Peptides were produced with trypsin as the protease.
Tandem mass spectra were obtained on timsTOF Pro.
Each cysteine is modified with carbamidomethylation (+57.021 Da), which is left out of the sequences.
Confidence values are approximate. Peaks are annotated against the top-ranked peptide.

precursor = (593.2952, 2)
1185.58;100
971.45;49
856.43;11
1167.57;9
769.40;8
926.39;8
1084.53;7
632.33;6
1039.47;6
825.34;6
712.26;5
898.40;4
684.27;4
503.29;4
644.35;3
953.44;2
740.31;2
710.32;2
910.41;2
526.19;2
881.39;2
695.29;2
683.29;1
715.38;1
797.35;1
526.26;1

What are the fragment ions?
y4 (503.29), y5 (632.33), y6 (769.40), y7 (856.43), y8 (971.45), y9 (1084.53), b6 (683.29), b7 (740.31), b8 (926.39), b9 (1039.47), y8-H2O (953.44), a8 (898.40), precursor (1185.58)

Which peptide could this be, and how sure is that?
TIDSHEGWIK
Posterior probability: 99%

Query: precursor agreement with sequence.
Theoretical m/z 593.2986; mass error -5.7 ppm.